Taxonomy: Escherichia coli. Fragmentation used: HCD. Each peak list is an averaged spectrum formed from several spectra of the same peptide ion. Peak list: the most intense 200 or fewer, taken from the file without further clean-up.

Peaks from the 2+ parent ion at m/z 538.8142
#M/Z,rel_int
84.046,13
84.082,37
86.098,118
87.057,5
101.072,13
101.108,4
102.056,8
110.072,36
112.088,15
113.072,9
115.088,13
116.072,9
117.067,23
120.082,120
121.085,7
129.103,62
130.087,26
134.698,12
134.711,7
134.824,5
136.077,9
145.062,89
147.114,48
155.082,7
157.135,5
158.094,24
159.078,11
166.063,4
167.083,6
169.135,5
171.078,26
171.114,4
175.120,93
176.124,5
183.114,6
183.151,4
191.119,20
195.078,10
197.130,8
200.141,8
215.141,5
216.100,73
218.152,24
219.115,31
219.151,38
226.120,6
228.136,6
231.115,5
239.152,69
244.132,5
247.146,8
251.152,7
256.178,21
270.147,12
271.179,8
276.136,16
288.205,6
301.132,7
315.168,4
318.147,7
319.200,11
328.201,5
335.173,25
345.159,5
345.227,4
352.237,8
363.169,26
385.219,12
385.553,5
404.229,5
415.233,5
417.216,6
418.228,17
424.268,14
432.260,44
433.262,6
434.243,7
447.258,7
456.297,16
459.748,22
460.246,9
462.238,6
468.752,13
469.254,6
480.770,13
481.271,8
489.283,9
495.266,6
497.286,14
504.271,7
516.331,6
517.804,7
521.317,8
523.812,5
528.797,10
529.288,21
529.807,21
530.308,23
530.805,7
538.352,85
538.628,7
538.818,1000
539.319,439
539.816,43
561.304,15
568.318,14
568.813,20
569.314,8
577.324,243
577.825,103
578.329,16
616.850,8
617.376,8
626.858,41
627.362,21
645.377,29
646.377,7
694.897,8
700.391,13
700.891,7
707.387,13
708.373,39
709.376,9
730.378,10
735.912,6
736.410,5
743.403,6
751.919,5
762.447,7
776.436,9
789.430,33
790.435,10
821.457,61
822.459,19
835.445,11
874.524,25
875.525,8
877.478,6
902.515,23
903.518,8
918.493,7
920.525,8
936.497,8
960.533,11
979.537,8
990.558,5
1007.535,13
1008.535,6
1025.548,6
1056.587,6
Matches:
* VRIFESGLR - 99%
PTMs: none
Molecular formula: C48H81N15O13
Matched intensity: 58%
Bonds covered: 8 of 8
Protein: Phenylalanine--tRNA ligase beta subunit (pheT, P07395)
Location: 567-575
Ion assignments: 84.046 immonium E-18, 86.098 immonium L/I, 102.056 immonium E, 112.088 immonium R-17, 120.082 immonium F, 121.085 immonium F M+1, 158.094 y1-17, 175.120 y1, 176.124 y1 M+1, 239.152 b2-17, 256.178 b2, 271.179 y2-17, 288.205 y2, 328.201 y3-17, 345.227 y3, 352.237 b3-17, 415.233 y4-17, 432.260 y4, 433.262 y4 M+1, 480.770 y8-17^2, 481.271 y8-17^2 M+1, 489.283 y8^2, 516.331 b4, 529.807 precursor-18^2, 530.308 precursor-17^2, 530.805 precursor-17^2 M+1, 538.818 precursor^2, 539.319 precursor^2 M+1, 539.816 precursor^2 M+2, 561.304 y5, 617.376 a5, 645.377 b5, 646.377 b5 M+1, 708.373 y6, 709.376 y6 M+1, 789.430 b7, 790.435 b7 M+1, 821.457 y7, 822.459 y7 M+1, 874.524 a8, 875.525 a8 M+1, 902.515 b8, 903.518 b8 M+1, 960.533 y8-17